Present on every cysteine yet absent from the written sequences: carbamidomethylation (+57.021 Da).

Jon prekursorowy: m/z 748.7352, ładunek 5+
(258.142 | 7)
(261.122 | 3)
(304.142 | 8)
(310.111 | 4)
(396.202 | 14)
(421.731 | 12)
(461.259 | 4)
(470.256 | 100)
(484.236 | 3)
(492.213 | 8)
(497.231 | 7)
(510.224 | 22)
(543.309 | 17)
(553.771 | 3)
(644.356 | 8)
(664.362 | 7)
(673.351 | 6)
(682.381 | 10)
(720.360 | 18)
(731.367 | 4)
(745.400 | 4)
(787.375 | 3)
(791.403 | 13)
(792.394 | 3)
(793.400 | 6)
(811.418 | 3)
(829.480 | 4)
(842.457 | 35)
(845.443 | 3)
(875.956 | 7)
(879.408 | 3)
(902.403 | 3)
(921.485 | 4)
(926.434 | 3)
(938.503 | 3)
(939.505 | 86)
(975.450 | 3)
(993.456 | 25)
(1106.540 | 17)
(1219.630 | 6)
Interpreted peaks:
543.31 → y5
644.36 → y6
745.40 → y7
842.46 → y8
421.73 → y8(2+)
939.51 → y9
470.26 → y9(2+)
310.11 → b3
510.22 → b5
304.14 → b6(2+)
720.36 → b7
791.40 → b8
396.20 → b8(2+)
993.46 → b10
497.23 → b10(2+)
1106.54 → b11
553.77 → b11(2+)
1219.63 → b12
258.14 → y2-18
492.21 → b5-18
975.45 → b10-18
484.24 → internal-PLASD
Putative peptide: GHDLSPLASDILTNTS[Phospho]GSM[Oxidation]DEGDDYLPPTTPAVEK
How sure: 0.25
Alternatives: GHDLSPLASDILTNTSGS[Phospho]M[Oxidation]DEGDDYLPPTTPAVEK (0.25); GHDLSPLASDILTNTSGSM[Oxidation]DEGDDY[Phospho]LPPTTPAVEK (0.15); GHDLSPLASDILTNT[Phospho]SGSM[Oxidation]DEGDDYLPPTTPAVEK (0.15)
Too few site-determining ions to place the modification firmly.
Observed mass: 3738.640 Da

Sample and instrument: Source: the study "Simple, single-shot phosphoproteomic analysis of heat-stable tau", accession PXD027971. Species listed for the study: Macaca mulatta and Rattus norvegicus. Digest: trypsin. MS instrument: Q Exactive.